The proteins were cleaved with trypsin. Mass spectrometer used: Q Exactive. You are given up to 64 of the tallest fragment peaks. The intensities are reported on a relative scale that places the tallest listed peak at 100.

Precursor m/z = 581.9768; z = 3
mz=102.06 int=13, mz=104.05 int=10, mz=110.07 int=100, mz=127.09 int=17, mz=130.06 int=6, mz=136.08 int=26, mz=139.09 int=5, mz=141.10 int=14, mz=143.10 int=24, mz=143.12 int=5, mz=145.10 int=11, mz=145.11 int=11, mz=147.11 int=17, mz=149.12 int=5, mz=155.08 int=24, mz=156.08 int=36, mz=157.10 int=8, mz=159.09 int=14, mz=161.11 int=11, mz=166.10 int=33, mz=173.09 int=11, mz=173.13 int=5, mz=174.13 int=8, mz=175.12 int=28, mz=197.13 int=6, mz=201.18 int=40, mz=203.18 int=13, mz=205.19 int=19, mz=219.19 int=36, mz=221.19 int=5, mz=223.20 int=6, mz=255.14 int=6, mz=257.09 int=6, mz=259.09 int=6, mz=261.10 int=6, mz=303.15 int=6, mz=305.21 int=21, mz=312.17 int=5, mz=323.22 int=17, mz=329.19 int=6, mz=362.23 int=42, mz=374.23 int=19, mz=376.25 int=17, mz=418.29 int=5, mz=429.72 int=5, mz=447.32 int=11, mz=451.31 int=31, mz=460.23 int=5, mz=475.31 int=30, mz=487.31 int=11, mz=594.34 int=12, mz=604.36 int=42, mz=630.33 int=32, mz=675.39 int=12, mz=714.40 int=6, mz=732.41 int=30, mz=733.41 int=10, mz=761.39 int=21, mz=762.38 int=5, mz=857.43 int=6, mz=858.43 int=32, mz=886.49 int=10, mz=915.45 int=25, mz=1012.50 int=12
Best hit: [iTRAQ8plex]-GIEAGPGPMGLMGPR
ID confidence: 99%
Modifications: an iTRAQ 8-plex tag on the N-terminus; Monoisotopic mass: 1742.9115 Da; Intensity explained: 34%; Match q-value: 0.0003; Observed mass: 1742.909 Da
Peak annotations:
  102.06 immonium E
  104.05 immonium M
  175.12 y1
  255.14 y2-NH3
  312.17 y3-NH3
  329.19 y3
  362.23 b1
  429.72 y8++
  447.32 a2
  460.23 y4
  475.31 b2
  604.36 b3
  630.33 y6
  675.39 b4
  714.40 b5-H2O
  732.41 b5
  858.43 y8
  886.49 b7
  915.45 y9
  1012.50 y10